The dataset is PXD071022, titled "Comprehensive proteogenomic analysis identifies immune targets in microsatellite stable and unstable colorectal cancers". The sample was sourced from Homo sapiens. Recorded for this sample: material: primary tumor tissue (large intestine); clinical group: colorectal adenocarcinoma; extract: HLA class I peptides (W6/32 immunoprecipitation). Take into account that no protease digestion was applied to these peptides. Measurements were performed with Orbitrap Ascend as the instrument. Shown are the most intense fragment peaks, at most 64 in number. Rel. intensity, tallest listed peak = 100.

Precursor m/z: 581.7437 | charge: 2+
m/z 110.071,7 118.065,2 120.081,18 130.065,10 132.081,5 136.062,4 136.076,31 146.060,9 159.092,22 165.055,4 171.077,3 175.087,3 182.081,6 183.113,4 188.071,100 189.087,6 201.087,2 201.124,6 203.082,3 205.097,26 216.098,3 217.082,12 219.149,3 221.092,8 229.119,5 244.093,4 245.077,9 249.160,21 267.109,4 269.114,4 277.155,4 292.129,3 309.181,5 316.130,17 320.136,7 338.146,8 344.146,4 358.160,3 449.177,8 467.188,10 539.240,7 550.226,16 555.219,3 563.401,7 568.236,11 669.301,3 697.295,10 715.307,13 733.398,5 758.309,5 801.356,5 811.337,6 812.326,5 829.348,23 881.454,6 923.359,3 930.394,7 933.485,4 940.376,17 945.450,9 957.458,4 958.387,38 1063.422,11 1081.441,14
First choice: EAHETFNEW [99%]
Modifications: none | Formula: C52H67N13O18 | Calculated mass: 1161.4727 Da | Backbone bonds with an ion: 7 of 8 | Protein match: Nuclear pore complex protein Nup107 (NUP107, P57740)
Assigned peaks:
110.071: Imm-H
120.081: Imm-F
159.092: Imm-W
201.087: b2+
205.097: y1+
216.098: internal NE-CO
244.093: internal NE
267.109: internal HE
316.130: y2-H2O+
320.136: b3-H2O+
338.146: b3+
358.160: b6++
449.177: b4-H2O+
467.188: b4+
550.226: b5-H2O+
568.236: b5+
697.295: b6-H2O+
715.307: b6+
801.356: a7+
811.337: b7-H2O+
812.326: b7-NH3+
829.348: b7+
930.394: a8+
940.376: b8-H2O+
958.387: b8+